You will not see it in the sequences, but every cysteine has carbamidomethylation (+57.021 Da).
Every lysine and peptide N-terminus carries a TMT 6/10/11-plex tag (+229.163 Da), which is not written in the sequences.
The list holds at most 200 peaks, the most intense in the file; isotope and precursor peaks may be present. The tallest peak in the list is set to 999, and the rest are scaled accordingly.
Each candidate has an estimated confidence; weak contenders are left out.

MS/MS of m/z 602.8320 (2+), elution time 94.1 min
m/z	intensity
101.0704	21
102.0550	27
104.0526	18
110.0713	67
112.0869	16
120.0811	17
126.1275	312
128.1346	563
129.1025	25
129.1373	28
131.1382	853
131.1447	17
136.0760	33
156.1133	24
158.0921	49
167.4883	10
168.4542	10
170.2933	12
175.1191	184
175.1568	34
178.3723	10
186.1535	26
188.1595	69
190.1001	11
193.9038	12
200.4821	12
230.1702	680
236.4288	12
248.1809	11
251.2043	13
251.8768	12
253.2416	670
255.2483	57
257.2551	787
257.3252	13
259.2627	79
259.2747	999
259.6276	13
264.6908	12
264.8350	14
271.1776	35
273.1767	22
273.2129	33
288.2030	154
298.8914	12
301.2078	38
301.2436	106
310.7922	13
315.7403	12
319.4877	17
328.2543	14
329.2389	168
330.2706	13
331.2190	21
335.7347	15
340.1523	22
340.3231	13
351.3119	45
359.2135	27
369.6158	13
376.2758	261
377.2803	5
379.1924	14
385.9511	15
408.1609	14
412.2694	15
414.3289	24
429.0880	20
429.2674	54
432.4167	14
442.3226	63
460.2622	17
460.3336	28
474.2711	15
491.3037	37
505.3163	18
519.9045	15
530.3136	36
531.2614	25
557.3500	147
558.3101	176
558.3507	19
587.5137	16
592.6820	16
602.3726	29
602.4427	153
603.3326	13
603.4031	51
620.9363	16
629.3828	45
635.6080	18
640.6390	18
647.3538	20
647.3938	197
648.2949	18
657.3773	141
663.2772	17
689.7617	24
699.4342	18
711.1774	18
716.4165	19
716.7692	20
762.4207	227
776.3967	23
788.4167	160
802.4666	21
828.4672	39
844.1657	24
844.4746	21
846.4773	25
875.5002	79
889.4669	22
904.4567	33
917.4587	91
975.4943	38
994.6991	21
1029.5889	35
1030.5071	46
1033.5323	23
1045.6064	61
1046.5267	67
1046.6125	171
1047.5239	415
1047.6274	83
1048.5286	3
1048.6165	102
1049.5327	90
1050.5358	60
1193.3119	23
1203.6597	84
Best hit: AQEVMELR
Confidence: confident, 99%
Alternative assignments: none
Mods: only the fixed ones
Elemental formula: C48[13C]4H90N13[15N]O16S
Calculated mass: 1203.6484 Da
Precursor error: +0.8 ppm
Explained intensity: 36%
Taxon: Mytilus galloprovincialis
Peak assignments: immonium Q (101.0704); immonium E (102.0550); immonium M (104.0526); immonium R-NH3 (112.0869); reporter (126.1275); reporter (128.1346); reporter (129.1373); reporter (131.1382); reporter (131.1447); y(1)-NH3 (158.0921); y(1) (175.1191); whole tag (230.1702); y(2)-NH3 (271.1776); a(1) (273.2129); y(2) (288.2030); b(1) (301.2078); b(2) (429.2674); a(3) (530.3136); y(4)-NH3 (531.2614); b(3) (558.3101); a(4) (629.3828); y(5) (647.3538); b(4) (657.3773); y(6) (776.3967); b(5) (788.4167); a(6) (889.4669); y(7) (904.4567); b(6) (917.4587)

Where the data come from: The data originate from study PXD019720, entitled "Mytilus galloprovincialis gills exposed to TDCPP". The sample was prepared from Mytilus galloprovincialis. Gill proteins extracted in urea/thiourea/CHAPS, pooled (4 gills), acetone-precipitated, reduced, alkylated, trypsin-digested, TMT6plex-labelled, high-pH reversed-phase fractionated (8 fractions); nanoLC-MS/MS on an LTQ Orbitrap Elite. Recorded for this sample: run type: fraction series; material: gills; mixed conditions: control, solvent control (acetone) and TDCPP 10 µg/L at 7 and 28 days; extract: high pH reversed-phase peptide fraction; fraction: fraction 3. The proteins underwent trypsin digestion. Instrument used: LTQ Orbitrap Elite.